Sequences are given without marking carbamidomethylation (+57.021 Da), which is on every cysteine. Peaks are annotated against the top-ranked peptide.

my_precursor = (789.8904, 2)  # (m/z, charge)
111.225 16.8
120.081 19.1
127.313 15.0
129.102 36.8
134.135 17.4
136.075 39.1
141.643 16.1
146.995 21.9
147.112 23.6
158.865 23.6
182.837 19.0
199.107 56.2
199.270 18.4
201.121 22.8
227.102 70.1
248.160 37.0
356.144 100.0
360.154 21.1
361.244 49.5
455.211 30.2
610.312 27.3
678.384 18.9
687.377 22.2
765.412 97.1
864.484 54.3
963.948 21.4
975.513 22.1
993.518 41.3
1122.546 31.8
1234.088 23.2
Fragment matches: 120.081 = imm. F | 129.102 = y1-H2O | 147.112 = y1 | 199.107 = internal TP | 227.102 = internal PE | 248.160 = y2 | 356.144 = internal PEE | 360.154 = b3 | 361.244 = y3 | 455.211 = internal PEEV | 610.312 = y11²⁺ | 678.384 = y6 | 765.412 = y7 | 864.484 = y8 | 975.513 = y9-H2O | 993.518 = y9
What it could be:
1) (-17.03)-QFTPEEVSSMVLTK: 0.99
Modified residues: cyclisation to pyroglutamate on the N-terminus | Theoretical neutral mass: 1577.7647 Da | Share of listed intensity explained: 70% | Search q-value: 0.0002 | Protein: Endoplasmic reticulum chaperone BIP (ASPBRDRAFT_54786, A0A1L9UND1) | Organism: Aspergillus brasiliensis | Measured neutral mass: 1577.766 Da

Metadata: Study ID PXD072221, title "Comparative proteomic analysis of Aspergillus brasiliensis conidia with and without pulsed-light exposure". The sample analysed here came from Aspergillus brasiliensis CBS 101740. Sample conditions: strain: CBS 101740; material: conidia; treatment: pulsed light; dose: 1.24 J/cm2. Digested with trypsin. Analysis was carried out on Q Exactive HF.